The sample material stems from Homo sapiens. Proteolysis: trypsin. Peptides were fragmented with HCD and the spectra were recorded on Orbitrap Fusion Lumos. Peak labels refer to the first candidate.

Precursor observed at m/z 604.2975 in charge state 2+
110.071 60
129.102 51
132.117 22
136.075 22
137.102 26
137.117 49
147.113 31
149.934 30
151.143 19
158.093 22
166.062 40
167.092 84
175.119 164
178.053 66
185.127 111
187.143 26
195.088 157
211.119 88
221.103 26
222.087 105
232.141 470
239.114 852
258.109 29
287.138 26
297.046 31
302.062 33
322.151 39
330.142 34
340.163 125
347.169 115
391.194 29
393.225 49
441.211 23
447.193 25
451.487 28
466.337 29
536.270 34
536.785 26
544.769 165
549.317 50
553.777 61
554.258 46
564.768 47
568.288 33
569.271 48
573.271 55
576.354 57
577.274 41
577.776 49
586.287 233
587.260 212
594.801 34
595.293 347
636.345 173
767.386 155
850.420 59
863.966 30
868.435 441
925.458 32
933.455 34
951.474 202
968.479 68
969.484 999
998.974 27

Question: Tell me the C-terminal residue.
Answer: R, arginine.

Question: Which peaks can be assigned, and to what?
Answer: 969.484 is y9, 239.114 is b2, 868.435 is y8, 595.293 is p-H2O^2+, 951.474 is y9-H2O, 636.345 is y6, 544.769 is y10-H2O^2+, 767.386 is y7, 340.163 is b3, 185.127 is y1, 211.119 is a2, 553.777 is y10^2+, 110.071 is imm(H), 850.420 is y8-H2O, 549.317 is y5, 393.225 is y3, 322.151 is b3-H2O, 330.142 is b6^2+, 221.103 is b2-H2O, 441.211 is b4

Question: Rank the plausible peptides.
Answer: THTTMSGVAHR(+10)
How sure: confident

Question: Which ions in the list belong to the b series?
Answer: b2, b3, b4 and b6.